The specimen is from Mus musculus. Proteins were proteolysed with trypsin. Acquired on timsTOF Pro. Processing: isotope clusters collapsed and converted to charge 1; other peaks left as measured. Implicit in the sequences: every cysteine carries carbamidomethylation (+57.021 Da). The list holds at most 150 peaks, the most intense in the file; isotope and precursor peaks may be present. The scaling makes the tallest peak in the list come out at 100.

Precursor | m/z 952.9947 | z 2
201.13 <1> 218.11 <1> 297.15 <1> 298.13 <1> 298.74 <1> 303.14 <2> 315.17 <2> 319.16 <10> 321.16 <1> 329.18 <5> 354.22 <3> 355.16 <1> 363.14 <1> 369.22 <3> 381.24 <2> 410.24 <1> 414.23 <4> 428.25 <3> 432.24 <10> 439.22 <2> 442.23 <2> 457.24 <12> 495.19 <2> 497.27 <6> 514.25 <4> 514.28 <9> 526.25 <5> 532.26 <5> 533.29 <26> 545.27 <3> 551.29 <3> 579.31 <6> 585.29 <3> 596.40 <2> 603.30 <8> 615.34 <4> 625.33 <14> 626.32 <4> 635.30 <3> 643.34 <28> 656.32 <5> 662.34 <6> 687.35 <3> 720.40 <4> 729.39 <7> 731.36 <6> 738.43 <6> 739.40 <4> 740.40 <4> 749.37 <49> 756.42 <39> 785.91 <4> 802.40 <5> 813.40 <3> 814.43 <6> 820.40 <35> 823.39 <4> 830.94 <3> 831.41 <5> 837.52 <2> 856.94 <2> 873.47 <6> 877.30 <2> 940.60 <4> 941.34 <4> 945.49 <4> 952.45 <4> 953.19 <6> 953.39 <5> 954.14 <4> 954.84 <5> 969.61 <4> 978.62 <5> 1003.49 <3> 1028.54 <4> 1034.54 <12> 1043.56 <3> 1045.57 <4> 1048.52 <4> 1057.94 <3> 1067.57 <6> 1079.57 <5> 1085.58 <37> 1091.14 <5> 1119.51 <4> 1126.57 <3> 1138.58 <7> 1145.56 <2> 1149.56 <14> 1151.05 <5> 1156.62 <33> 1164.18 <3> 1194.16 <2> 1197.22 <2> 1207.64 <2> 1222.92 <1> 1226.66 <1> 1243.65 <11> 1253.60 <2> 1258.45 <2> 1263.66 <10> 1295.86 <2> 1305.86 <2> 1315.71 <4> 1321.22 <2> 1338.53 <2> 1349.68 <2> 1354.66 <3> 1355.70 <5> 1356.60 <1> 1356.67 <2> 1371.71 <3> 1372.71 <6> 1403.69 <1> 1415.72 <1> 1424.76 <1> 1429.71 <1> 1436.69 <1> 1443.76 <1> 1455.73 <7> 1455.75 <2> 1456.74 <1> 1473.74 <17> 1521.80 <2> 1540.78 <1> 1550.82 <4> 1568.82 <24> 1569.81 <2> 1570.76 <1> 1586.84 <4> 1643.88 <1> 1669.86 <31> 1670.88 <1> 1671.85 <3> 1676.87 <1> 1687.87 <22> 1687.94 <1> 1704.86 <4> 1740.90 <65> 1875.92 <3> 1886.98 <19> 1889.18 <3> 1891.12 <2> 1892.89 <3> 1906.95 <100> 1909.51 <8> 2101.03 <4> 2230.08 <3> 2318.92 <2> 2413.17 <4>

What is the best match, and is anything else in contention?
TQVQSVIDK[hydroxyisobutyryl]ASETLTAQ - very likely, 90%

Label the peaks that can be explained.
y2	218.11
y3	319.16
b3	329.18
y4-H2O	414.23
y4	432.24
b4	457.24
int(IDK[hydroxyisobutyryl]A)	514.28
y5	533.29
a6	615.34
b6-H2O	625.33
b6-NH3	626.32
b6	643.34
y6	662.34
y7-H2O	731.36
b7-NH3	739.40
y7	749.37
b7	756.42
y8-H2O	802.40
y8	820.40
y9	1034.54
b9-H2O	1067.57
b9	1085.58
y10	1149.56
b10	1156.62
b11	1243.65
b13-H2O	1455.73
b13-H2O+i	1456.74
b13	1473.74
b14-H2O	1568.82
b14	1586.84
b15-H2O	1669.86
b15	1687.87
b16-H2O	1740.90

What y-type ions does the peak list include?
y2, y3, y4, y5, y6, y7, y8, y9 and y10.

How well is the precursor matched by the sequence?
Theoretical m/z = 952.9942, thus error = +0.5 ppm.

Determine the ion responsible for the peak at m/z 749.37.
Identity of m/z 749.37: y7 - the last 7 residues (SETLTAQ), charge 1+.

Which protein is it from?
Apolipoprotein A-I (Apoa1, Q00623), residues 248 to 264.